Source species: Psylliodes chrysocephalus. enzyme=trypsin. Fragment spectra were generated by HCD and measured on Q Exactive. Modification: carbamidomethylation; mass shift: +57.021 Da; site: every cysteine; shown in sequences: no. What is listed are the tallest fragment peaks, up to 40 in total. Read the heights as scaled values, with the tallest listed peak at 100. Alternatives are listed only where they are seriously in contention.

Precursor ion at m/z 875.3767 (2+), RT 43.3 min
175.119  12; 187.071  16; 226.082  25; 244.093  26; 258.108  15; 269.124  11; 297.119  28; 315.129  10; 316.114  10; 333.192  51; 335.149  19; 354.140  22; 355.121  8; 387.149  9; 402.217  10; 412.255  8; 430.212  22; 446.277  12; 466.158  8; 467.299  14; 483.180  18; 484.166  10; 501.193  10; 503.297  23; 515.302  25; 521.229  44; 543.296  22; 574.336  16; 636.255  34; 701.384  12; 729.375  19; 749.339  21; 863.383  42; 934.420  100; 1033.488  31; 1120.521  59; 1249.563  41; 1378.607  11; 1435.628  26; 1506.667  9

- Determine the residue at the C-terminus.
  Arginine [R].

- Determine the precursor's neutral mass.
  1748.739 Da, found by subtracting 1.00728 from the m/z and multiplying the difference by 2.

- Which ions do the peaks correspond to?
  175.12: y1
335.15: y2
521.23: y3
636.26: y4
749.34: y5
863.38: y6
934.42: y7
1033.49: y8
1120.52: y9
1249.56: y10
1378.61: y11
1435.63: y12
1506.67: y13
244.09: b2
315.13: b3
501.19: b5
226.08: b2-H2O
297.12: b3-H2O
354.14: b4-H2O
355.12: b4-NH3
483.18: b5-H2O
484.17: b5-NH3
187.07: internal GE
258.11: internal AGE
316.11: internal GEE
387.15: internal AGEE

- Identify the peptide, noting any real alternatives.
  ENAGEESVANLDWCR
Certainty: very strong

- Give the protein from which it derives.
  Succinate dehydrogenase [ubiquinone] flavoprotein subunit, mitochondrial (PSYICH_LOCUS6849, A0A9P0CTY8), residues 484 to 498.